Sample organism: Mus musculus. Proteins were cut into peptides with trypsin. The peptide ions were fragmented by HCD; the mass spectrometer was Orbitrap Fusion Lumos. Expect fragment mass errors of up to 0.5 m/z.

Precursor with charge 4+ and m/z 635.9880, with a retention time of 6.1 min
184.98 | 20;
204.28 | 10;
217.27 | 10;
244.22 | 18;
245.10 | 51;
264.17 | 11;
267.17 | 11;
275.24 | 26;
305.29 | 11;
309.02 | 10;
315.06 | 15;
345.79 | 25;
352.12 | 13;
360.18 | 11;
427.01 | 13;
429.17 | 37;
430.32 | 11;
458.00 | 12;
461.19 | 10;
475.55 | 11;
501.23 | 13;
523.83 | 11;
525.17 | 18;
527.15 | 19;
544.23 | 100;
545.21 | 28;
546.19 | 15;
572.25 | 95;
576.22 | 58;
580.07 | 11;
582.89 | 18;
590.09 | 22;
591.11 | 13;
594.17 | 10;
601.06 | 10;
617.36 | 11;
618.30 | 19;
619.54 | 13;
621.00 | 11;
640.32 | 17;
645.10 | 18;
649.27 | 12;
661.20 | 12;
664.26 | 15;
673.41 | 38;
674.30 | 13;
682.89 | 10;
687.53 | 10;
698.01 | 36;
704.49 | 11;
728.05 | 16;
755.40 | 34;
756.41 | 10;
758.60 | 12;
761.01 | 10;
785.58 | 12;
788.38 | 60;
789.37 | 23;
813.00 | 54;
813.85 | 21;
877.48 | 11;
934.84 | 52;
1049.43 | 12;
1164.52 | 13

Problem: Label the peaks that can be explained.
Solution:
275.24 y2 +KK
576.22 y5 +GED
704.49 y6 +Q
1049.43 y9 +DDD
1164.52 y10 +D
582.89 y10++
640.32 y11++ +D
698.01 y12++ +D
755.40 y13++ +D
813.00 y14++ +D
877.48 y15++ +E
934.84 y16++ +D
244.22 b2 +RS
315.06 b3 +A
429.17 b4 +N
544.23 b5 +D
673.41 b6 +E
788.38 b7 +D
501.23 y4-H2O
430.32 b4 iso1
545.21 b5 iso1
674.30 b6 iso1
789.37 b7 iso1

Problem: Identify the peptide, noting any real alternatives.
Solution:
1) RSANDEDEDDDDDDDDQGEDKK | very high

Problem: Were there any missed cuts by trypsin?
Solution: 2, after R1 and K21.